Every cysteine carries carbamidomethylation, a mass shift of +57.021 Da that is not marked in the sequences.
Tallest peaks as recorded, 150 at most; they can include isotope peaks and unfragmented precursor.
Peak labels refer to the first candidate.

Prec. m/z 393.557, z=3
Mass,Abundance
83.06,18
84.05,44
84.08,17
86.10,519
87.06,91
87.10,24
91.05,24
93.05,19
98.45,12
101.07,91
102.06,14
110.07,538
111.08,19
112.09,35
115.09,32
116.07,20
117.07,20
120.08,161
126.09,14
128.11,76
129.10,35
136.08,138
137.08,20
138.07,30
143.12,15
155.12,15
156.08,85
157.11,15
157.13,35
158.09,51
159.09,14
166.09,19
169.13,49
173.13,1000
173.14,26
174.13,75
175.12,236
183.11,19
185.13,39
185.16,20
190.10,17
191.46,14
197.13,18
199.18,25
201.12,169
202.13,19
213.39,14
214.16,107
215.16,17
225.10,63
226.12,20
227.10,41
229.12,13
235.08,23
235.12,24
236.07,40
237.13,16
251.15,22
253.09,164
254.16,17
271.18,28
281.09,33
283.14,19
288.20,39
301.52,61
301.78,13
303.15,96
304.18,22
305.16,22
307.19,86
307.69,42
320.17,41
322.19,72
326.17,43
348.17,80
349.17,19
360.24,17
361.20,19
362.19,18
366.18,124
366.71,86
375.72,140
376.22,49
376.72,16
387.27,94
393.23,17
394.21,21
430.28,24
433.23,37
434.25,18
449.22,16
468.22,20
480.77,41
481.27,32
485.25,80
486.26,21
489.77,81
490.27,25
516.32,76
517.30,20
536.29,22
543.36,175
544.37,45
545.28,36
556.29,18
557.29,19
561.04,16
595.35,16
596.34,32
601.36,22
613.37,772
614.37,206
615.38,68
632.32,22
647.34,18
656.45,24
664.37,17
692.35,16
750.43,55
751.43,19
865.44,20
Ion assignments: 175.12 [y1+]; 288.20 [y2+]; 387.27 [y3+]; 516.32 [y4+]; 613.37 [y5+]; 307.19 [y5++]; 750.43 [y6+]; 375.72 [y6++]; 433.23 [y7++]; 489.77 [y8++]; 201.12 [b2+]; 157.11 [y1-H2O+]; 158.09 [y1-NH3+]; 271.18 [y2-NH3+]; 595.35 [y5-H2O+]; 596.34 [y5-NH3+]; 366.71 [y6-H2O++]; 480.77 [y8-H2O++]; 183.11 [b2-H2O+]; 173.13 [a2+]; 225.10 [int DH-CO]; 227.10 [int PE]; 229.12 [int LD]; 235.12 [int HP]; 253.09 [int DH]; 326.17 [int PEV]; 366.18 [int LDH]; 84.05 [E-H2O immonium]; 86.10 [L/I immonium]; 102.06 [E immonium]; 110.07 [H immonium]; 112.09 [R-NH3 immonium]; 87.10 [L/I immonium isotope]; 111.08 [H immonium isotope]; 174.13 [a2+ isotope]; 202.13 [b2+ isotope]; 307.69 [y5++ isotope]; 376.22 [y6++ isotope]; 376.72 [y6++ 2nd isotope]; 481.27 [y8-H2O++ isotope]; 490.27 [y8++ isotope]; 614.37 [y5+ isotope]; 751.43 [y6+ isotope]
Suggested sequence: SLLDHPEVLR
Match probability: 99%
Mods: none
Molecular formula: C52H87N15O16
Calculated mass: 1177.6455 Da
Bonds covered: 8 of 9
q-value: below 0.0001
Stretches of unproven order: S1-L2

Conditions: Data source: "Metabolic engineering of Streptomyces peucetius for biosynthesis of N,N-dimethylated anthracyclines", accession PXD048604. Sample species: Streptomyces peucetius subsp. caesius. Proteins were cut into peptides with trypsin. For these measurements the instrument was Q Exactive HF and fragmentation was done by HCD.